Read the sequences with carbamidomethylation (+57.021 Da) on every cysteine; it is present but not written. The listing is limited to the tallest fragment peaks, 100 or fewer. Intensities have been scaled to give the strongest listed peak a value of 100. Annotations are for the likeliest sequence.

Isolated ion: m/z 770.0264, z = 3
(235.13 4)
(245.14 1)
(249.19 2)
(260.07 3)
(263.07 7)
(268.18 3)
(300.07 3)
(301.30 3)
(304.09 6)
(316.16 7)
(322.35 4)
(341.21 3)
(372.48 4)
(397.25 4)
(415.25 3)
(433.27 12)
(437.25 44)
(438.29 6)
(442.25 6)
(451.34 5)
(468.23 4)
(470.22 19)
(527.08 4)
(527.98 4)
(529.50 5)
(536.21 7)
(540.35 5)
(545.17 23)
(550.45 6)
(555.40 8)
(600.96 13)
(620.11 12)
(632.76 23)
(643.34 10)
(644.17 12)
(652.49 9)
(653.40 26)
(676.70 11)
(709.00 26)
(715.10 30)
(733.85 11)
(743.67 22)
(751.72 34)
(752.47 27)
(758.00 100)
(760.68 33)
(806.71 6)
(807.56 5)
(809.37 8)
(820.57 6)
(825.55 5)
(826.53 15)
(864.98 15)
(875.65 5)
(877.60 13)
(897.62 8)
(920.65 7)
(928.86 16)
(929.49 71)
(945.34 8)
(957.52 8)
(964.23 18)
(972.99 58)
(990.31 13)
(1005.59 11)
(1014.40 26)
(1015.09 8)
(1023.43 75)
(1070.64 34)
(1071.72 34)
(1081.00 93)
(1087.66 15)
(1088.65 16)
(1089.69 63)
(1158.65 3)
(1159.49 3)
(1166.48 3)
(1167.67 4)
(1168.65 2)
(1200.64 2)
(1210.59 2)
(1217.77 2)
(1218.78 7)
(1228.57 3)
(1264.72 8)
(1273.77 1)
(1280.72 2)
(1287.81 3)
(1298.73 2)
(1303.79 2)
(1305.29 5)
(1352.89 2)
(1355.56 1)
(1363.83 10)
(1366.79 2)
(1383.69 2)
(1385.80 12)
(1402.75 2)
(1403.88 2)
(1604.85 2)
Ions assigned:
y2 +DE: 263.07
y4 +ST: 451.34
y8: 945.34
y10 +DV: 1159.49
y15++: 877.60
y17++ +LI: 990.31
b4: 442.25
b5 +I: 555.40
b7 +K(+8.01)E: 820.57
b11: 1264.72
b11++: 632.76
b12 +V: 1363.83
b15++ +K(+8.01)ND: 864.98
b16++ +E: 929.49
b16+++: 620.11
b17++ +S: 972.99
b18++ +T: 1023.43
b19++ +D: 1081.00
y4-H2O: 433.27
b17-H2O++: 964.23
b18-H2O++: 1014.40
y7 or y14++: 809.37
Peptide: VNDLIK(+8.01)EEAEDVK(+8.01)NDESTDE (confidence 0.99)
Mods: a heavy SILAC label on K6 and a heavy SILAC label on K13
Chemical formula: C81[13C]12H150N20[15N]4O43
Theoretical neutral mass: 2307.0573 Da
Intensity explained: 36%
From protein: Exodeoxyribonuclease 7 small subunit (xseB, P67460)
Protein positions: 57-76
Organism: Staphylococcus aureus
Order not shown by the fragments: V1-D3, K6-E7, E8-E10, K13-D15

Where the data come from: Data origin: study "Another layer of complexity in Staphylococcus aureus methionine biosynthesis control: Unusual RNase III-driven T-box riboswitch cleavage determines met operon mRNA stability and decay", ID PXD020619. The biological material was derived from Staphylococcus aureus subsp. aureus str. Newman. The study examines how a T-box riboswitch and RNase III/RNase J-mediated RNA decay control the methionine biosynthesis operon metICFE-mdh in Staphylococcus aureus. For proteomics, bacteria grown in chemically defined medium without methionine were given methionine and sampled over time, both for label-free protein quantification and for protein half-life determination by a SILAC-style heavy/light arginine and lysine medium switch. Experimental condition: strain: Newman; material: cells; medium: chemically defined medium without methionine; treatment: methionine addition after methionine deprivation; dose: 10 mM methionine. Proteolysis: trypsin. Fragments were measured at unit resolution, so match them within 0.5 m/z.